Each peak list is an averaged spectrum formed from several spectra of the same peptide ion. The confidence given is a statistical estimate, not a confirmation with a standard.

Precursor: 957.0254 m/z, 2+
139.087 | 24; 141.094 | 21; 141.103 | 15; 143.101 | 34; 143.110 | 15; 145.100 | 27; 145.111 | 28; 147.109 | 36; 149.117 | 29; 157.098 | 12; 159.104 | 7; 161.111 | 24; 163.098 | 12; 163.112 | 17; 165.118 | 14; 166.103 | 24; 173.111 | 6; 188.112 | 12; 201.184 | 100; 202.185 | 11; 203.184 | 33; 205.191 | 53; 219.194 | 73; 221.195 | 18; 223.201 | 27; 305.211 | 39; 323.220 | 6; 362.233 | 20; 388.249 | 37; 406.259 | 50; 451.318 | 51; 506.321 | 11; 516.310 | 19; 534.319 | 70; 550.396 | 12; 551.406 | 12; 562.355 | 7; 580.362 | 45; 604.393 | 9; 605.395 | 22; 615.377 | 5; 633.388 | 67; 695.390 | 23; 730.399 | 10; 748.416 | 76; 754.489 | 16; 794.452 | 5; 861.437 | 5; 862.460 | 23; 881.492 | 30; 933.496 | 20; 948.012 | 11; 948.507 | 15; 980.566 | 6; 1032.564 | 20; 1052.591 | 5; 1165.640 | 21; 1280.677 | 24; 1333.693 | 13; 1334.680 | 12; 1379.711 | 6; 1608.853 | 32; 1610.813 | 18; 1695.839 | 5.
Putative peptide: [iTRAQ8plex]-TQVN[Deamidated]NAVSVDEK[iTRAQ8plex] (0.99)
PTMs: an iTRAQ 8-plex tag on the N-terminus, deamidation on N4 and an iTRAQ 8-plex tag on K12
Calculated monoisotopic mass: 1912.0363 Da
Intensity explained: 45%
Bond coverage: 11 of 11
From protein: PTS system mannose-specific EIIAB component (manX, P69797)
Order not fixed by the main ion series: none
Peak identities: y1 = 451.318 | y2 = 580.362 | y3 = 695.390 | y4 = 794.452 | y5 = 881.492 | y6 = 980.566 | y8 = 1165.640 | y9 = 1280.677 | b1 = 406.259 | b2 = 534.319 | b3 = 633.388 | b4 = 748.416 | b5 = 862.460 | b6 = 933.496 | b7 = 1032.564 | b10 = 1333.693 | y2-H2O = 562.355 | b2-H2O = 516.310 | b3-H2O = 615.377 | b4-H2O = 730.399 | a2 = 506.321 | a3 = 605.395 | prec-H2O++ = 948.012 | prec-NH3++ = 948.507 | whole tag = 305.211 | b10 isotope = 1334.680

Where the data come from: Derived from Escherichia coli. Fragmentation was carried out by HCD.